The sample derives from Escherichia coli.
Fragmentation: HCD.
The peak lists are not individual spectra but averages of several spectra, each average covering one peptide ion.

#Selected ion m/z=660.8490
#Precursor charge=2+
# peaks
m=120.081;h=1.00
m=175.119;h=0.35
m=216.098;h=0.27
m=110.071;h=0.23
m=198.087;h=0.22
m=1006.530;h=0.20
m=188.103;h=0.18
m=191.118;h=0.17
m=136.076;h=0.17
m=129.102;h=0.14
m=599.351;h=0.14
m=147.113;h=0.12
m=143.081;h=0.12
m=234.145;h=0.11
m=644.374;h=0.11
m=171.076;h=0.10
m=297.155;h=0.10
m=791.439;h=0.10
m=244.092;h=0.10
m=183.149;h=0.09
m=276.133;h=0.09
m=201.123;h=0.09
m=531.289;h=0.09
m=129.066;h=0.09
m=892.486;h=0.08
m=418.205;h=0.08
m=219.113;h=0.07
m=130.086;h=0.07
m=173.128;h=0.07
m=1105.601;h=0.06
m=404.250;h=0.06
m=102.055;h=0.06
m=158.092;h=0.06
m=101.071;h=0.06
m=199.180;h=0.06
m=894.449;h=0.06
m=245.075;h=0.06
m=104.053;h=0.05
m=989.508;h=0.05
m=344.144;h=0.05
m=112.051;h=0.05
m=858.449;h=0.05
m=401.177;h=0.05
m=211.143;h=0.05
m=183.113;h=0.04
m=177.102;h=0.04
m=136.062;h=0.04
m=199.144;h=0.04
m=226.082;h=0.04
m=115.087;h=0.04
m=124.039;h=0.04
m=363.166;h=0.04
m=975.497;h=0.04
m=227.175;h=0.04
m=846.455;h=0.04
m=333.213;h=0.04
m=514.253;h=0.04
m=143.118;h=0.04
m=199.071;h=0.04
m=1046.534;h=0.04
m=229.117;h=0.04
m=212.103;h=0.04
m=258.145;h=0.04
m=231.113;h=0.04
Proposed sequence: NTVNTFLINER
Posterior probability: 99%
Alternatives: none close
Modified residues: none | Calculated monoisotopic mass: 1319.6834 Da | Explained intensity: 56% | Cleavages seen: 8 of 10 | Stretches of unproven order: N1-T2, N9-E10
Fragment ions: 102.055: imm. E, 120.081: imm. F, 158.092: y1-NH3, 173.128: internal TV-CO, 175.119: y1, 183.113: internal TV-H2O, 188.103: a2, 198.087: b2-H2O, 199.071: b2-NH3, 199.180: internal LI-CO, 201.123: internal TV, 216.098: b2, 226.082: internal NE-H2O, 227.175: internal LI, 244.092: internal NE, 297.155: b3-H2O, 363.166: internal NTF, 401.177: y3-NH3, 418.205: y3, 531.289: y4, 644.374: y5, 791.439: y6, 892.486: y7, 989.508: y8-NH3, 1006.530: y8, 1105.601: y9